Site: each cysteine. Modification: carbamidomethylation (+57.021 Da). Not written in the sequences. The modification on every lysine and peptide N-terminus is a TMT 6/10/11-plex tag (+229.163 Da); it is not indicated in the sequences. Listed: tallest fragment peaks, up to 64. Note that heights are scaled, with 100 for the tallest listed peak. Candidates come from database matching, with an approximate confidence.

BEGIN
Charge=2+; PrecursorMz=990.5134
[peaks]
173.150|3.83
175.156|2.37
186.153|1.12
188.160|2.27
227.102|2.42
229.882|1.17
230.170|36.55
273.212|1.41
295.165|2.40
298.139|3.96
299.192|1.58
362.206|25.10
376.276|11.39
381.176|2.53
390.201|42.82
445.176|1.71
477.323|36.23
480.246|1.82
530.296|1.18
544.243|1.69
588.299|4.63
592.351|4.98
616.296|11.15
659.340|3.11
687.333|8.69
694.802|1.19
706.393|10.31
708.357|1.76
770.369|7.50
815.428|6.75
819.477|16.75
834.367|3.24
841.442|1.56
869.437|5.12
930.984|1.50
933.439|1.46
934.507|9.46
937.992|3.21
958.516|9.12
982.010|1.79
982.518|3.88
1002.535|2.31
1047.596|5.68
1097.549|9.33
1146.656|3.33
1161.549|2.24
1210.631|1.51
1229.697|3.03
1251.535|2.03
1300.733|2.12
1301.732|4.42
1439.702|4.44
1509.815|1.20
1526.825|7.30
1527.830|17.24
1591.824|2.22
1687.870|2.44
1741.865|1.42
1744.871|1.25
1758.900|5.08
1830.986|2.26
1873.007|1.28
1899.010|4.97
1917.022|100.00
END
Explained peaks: 376.276 = y1 +K, 477.323 = y2 +T, 592.351 = y3 +D, 706.393 = y4 +N, 819.477 = y5 +I, 934.507 = y6 +D, 1047.596 = y7 +I, 1146.656 = y8 +V, 390.201 = b1 +C, 616.296 = b3 +PE, 687.333 = b4 +A, 834.367 = b5 +M[+15.9949], 933.439 = b6 +V, 1161.549 = b8 +ID, 1229.697 = y9-64, 1300.733 = y10-64, 1526.825 = y12-64, 770.369 = b5-64, 869.437 = b6-64, 982.518 = b7-64, 1097.549 = b8-64, 1210.631 = b9-64, 1439.702 = b11-64, 362.206 = a1, 588.299 = a3, 659.340 = a4, 958.516 = p-64^2+, 227.102 = PE internal, 298.139 = PEA internal, 445.176 = PEAM[+15.9949] internal, 544.243 = PEAM[+15.9949]V internal, 230.170 = whole tag
Suggested sequence: CPEAM[+15.9949]VIDINDTK
Assignment confidence: confident, 99%
PTMs: oxidation on M5
Share of listed intensity explained: 62%

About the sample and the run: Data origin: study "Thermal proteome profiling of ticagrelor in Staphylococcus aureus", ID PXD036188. Source organism: Staphylococcus aureus. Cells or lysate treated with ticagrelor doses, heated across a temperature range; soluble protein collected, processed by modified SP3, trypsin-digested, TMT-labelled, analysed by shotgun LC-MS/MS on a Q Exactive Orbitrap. Sample conditions: tmt mix: ticagrelor doses and temperatures (2D thermal proteome profiling). Proteins were proteolysed with trypsin. Analysis was carried out on Q Exactive.